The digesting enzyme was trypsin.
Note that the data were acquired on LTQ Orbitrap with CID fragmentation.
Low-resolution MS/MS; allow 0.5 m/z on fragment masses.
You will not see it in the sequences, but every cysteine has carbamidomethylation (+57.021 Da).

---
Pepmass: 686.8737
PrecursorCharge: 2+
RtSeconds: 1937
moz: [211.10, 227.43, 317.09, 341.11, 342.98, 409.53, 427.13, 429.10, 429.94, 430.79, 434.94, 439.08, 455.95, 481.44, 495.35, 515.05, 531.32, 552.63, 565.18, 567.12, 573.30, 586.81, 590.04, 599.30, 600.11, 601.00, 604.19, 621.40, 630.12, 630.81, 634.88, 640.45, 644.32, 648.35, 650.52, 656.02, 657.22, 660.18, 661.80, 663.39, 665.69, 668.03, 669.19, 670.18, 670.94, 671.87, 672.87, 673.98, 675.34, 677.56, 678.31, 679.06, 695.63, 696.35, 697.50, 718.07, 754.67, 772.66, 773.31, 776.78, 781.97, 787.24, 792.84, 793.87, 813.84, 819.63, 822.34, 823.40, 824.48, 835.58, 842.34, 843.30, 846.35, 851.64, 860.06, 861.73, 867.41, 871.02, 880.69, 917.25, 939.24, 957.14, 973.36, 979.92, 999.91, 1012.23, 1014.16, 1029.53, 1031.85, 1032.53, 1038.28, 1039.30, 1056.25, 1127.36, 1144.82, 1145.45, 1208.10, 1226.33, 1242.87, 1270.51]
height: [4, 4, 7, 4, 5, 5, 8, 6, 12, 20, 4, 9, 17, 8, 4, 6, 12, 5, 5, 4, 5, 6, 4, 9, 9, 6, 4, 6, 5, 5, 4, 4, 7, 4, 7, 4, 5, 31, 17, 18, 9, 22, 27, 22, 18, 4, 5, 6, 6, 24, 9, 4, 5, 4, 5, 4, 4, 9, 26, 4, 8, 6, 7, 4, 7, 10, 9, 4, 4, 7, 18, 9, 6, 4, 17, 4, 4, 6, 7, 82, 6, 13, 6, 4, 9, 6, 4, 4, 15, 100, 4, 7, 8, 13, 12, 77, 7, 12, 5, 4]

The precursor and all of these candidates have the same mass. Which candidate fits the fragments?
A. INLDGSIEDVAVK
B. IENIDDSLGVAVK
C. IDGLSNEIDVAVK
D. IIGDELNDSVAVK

A

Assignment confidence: 0.99
Assigned peaks: y3 +AVK = 317.09, y5 +DV = 531.32, y6 +E = 660.18, y7 +I = 773.31, y8 +S = 860.06, y8++ = 430.79, y9 +G = 917.25, y10 +D = 1032.53, y11 +L = 1145.45, b3 +INL = 341.11, b4 +D = 455.95, b6 +GS = 600.11, b8 +IE = 842.34, b9 +D = 957.14, b10 +V = 1056.25, b11 +A = 1127.36, b12 +V = 1226.33, b4-NH3 = 439.08, b9-H2O = 939.24, b10-H2O = 1038.28, b10-NH3 = 1039.30, p-H2O++ = 677.56, b8 13C = 843.30